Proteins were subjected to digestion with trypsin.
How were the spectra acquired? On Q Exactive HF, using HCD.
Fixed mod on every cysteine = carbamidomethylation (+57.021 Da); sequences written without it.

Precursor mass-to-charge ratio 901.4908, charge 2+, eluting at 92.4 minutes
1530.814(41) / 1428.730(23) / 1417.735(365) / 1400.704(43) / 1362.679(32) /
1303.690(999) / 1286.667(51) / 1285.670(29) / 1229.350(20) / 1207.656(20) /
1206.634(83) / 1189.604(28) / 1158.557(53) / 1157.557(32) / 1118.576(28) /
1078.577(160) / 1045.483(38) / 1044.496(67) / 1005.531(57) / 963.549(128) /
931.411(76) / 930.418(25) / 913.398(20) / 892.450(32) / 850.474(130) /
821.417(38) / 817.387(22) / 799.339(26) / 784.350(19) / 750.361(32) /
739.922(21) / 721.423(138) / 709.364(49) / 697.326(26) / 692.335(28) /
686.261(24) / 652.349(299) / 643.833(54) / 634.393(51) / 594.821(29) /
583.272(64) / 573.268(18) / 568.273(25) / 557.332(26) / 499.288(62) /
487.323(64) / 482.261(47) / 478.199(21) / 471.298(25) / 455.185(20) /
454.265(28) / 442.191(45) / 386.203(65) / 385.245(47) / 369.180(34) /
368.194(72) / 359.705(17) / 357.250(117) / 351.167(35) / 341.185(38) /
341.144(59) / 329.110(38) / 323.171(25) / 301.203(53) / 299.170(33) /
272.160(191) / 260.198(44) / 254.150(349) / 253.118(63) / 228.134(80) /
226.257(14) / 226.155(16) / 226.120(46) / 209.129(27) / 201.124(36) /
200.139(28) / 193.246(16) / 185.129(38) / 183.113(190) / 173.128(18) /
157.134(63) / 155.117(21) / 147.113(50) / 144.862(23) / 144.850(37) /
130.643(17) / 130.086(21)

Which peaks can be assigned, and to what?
{"y1-17": 130.086, "y1": 147.113, "int(AI-28)": 157.134, "a2": 173.128, "b2-18": 183.113, "int(AI)": 185.129, "int(IN-28)": 200.139, "b2": 201.124, "int(PQ)": 226.120, "int(IN)": 228.134, "b3-18": 254.150, "y2": 260.198, "b3": 272.160, "int(AIN)": 299.170, "int(PQD)": 341.144, "a4": 357.250, "b4": 385.245, "int(SAIN)": 386.203, "int(NPQD)": 455.185, "b5-17": 482.261, "y4": 487.323, "b5": 499.288, "int(PQDIE)": 583.272, "y10-18^2": 594.821, "y5": 634.393, "y11-17^2": 643.833, "y11^2": 652.349, "y12^2": 709.364, "y6": 721.423, "b8-18": 821.417, "y7": 850.474, "y8": 963.549, "y9": 1078.577, "y10-17": 1189.604, "y10": 1206.634, "y11-18": 1285.670, "y11-17": 1286.667, "y11": 1303.690, "y12-17": 1400.704, "y12": 1417.735, "y13": 1530.814}

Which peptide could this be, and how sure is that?
LSAINPQDIESFNILK
Probability correct: 99%

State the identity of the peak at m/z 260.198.
Peak at m/z 260.198, assigned y2: the last 2 residues (LK), charge 1+.

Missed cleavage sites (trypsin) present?
Count: 0.